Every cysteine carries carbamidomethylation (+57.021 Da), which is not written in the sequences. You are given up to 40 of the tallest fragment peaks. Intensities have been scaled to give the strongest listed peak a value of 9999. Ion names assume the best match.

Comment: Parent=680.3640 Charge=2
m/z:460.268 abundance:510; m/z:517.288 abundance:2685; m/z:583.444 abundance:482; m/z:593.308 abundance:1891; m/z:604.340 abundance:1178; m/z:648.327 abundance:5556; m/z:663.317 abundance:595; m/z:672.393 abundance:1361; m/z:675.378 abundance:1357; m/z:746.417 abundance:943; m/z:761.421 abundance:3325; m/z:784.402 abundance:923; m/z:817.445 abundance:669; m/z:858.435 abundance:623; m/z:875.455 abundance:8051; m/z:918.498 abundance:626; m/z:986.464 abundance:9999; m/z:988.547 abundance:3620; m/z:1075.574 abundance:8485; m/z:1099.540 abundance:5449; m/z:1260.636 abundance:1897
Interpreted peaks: y3 at 460.268, y4 at 517.288, y5 at 648.327, y6 at 761.421, y7 at 875.455, y8 at 988.547, y9 at 1075.574, y11 at 1260.636, y7-NH3 at 858.435, y10-H2O++ at 593.308
Best hit: VGQSLNIMGWVR
Match confidence: confident
Other contenders: n/a
Modifications: none | Formula: C60H98N18O16S | Calculated mass: 1358.7129 Da | Precursor error: +0.4 ppm | Intensity explained: 61% | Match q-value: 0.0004 | Precursor neutral mass: 1358.713 Da | Order not fixed by the main ion series: G2-Q3, W10-R12
Further peaks fit a co-eluting peptide: EGQIYLASPYTAAASALTGR, 3+, precursor 680.69. Ions: y6 at 604.340, y7 at 675.378, y8 at 746.417, y10 at 918.498

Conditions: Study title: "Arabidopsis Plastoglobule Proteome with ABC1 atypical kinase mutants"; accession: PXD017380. Sample source (organism): Arabidopsis thaliana. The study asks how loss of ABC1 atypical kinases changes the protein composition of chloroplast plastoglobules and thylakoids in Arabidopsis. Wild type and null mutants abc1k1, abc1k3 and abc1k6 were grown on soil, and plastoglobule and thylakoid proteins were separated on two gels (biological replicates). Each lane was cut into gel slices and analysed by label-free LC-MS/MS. Conditions of this sample: strain: Col-0; time: 2.5 weeks growth; medium: soil, 16 hour photoperiod. The enzyme used for digestion was trypsin. Note that the instrument was Q Exactive.